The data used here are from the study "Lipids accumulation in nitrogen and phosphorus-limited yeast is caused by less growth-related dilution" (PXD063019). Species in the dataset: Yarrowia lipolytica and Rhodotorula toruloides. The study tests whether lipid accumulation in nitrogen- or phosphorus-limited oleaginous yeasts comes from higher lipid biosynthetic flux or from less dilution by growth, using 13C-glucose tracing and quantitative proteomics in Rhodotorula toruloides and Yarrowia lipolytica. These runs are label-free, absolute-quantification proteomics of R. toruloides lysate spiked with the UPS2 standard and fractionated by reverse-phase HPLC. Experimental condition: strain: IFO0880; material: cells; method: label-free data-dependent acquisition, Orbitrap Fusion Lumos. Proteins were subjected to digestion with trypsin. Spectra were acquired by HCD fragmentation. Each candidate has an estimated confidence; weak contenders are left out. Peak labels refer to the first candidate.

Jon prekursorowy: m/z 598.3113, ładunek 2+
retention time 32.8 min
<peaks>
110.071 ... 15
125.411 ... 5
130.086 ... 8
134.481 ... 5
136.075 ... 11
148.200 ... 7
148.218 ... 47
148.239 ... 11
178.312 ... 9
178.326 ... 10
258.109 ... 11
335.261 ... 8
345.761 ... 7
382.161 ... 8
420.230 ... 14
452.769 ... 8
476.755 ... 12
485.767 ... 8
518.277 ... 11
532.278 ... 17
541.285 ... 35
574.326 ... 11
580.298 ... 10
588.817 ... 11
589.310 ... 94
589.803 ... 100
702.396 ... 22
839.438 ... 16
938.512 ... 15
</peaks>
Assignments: 574.33 [y5]; 702.40 [y6 +Q]; 839.44 [y7 +H]; 420.23 [y7²⁺]; 938.51 [y8 +V]; 258.11 [b2 +QE]; 589.31 [prec-H2O²⁺]; 589.80 [prec-NH3²⁺]; 110.07 [immonium H]
Best hit: QEVHQQLASR
Conf.: more likely than not, 80%
Other contenders: other, less likely, 20%